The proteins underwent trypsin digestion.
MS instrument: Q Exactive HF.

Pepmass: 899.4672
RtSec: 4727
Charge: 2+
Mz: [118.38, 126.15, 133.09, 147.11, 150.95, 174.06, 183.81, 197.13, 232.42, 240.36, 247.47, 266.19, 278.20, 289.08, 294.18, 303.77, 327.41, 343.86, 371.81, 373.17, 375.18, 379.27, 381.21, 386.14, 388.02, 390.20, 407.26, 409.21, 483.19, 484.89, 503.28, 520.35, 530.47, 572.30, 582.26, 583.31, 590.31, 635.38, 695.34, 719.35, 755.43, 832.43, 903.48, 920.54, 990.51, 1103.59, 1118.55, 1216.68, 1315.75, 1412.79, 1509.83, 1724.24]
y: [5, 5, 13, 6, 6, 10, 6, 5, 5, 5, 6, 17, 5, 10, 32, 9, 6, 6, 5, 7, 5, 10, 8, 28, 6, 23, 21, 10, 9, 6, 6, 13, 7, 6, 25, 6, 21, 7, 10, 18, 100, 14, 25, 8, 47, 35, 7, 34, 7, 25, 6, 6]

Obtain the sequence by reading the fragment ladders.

The precursor has m/z 899.4672 and charge 2+, which gives a neutral mass of 1796.920 Da.

y ladder as read from the C-terminus, with water plus a proton (19.018) as the base:
y1 147.11: +128.09 = K
y3 390.20: +243.09 = possibly D + Q, or E + N, or G + W
y4 503.28: +113.08 = L/I
y5 590.31: +87.03 = S
y6 719.35: +129.04 = E
y7 832.43: +113.08 = L/I
y8 903.48: +71.05 = A
y9 990.51: +87.03 = S
y10 1103.59: +113.08 = L/I
y11 1216.68: +113.09 = L/I
y12 1315.75: +99.07 = V
y13 1412.79: +97.04 = P
y14 1509.83: +97.04 = P
Last y ion to MH+: 288.10 = possibly C(+57.02) + Q

b series from the N-terminal end, starting value H+ (1.007):
b1 174.06: +173.05 = M with the terminal +42.01
b2 289.08: +115.02 = D
b3 386.14: +97.06 = P
b4 483.19: +97.05 = P
b5 582.26: +99.07 = V
b6 695.34: +113.08 = L/I

Partial sequence: [Acetyl]-MDPPVLLSALESL{243.09}K. L = Leu or Ile.

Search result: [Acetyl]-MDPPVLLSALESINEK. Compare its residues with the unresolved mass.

243.09 Da is NE, whose residues add up to 243.086.
Its calculated mass is 1796.923 Da, and the precursor gives 1796.920.

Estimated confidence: high
Matched peaks: 147.11 -> y1, 174.06 -> b1, 197.13 -> PV internal, 289.08 -> b2, 294.18 -> PPV internal, 373.17 -> y3-NH3, 386.14 -> b3, 390.20 -> y3, 407.26 -> PPVL internal, 409.21 -> DPPV internal, 483.19 -> b4, 503.28 -> y4, 520.35 -> PPVLL internal, 572.30 -> y5-H2O, 582.26 -> b5, 590.31 -> y5, 695.34 -> b6, 719.35 -> y6, 755.43 -> y14^2, 832.43 -> y7, 903.48 -> y8, 990.51 -> y9, 1103.59 -> y10, 1216.68 -> y11, 1315.75 -> y12, 1412.79 -> y13, 1509.83 -> y14